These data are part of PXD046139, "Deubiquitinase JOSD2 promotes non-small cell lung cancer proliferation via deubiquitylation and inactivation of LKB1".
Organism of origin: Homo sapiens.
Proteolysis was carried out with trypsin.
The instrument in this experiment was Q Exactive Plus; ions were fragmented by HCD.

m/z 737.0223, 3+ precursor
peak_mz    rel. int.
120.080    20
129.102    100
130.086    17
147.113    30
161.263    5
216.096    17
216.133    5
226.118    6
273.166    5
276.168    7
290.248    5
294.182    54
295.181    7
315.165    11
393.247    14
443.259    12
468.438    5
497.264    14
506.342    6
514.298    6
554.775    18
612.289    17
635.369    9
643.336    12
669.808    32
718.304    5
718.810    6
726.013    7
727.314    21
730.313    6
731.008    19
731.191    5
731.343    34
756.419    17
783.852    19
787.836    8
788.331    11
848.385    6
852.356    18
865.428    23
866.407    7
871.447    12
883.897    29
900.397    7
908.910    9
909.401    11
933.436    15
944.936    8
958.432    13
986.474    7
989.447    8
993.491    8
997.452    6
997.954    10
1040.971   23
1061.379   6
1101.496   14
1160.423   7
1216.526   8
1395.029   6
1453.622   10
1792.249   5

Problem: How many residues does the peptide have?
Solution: It has 19 residues.

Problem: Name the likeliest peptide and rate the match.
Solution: KSQVAELN(+0.98)DDDKDDEIVFK
Probability: 99%

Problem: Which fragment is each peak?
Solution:
147.113  y1
294.182  y2
393.247  y3
506.342  y4
635.369  y5
865.428  y7
497.264  y8++
554.775  y9++
612.289  y10++
669.808  y11++
1453.622  y12
727.314  y12++
783.852  y13++
848.385  y14++
883.897  y15++
933.436  y16++
997.452  y17++
1040.971  y18++
216.133  b2
443.259  b4
514.298  b5
643.336  b6
756.419  b7
871.447  b8
986.474  b9
1101.496  b10
1216.526  b11
730.313  b13++
787.836  b14++
852.356  b15++
908.910  b16++
958.432  b17++
129.102  y1-H2O
130.086  y1-NH3
276.168  y2-H2O
718.304  y12-H2O++
718.810  y12-NH3++
900.397  b16-NH3++
731.008  precursor-H2O+++
731.343  precursor-NH3+++
216.096  int SQ
315.165  int SQV
120.080  imm F
788.331  b14++ iso1
997.954  y17++ iso1

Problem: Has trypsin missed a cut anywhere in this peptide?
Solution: 2 skipped, after K1 and K12.

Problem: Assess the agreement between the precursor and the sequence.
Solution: A theoretical m/z of 737.0217 puts the error at +0.8 ppm.

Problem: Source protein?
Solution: MKI67 FHA domain-interacting nucleolar phosphoprotein (NIFK, Q9BYG3), residues 246 to 264.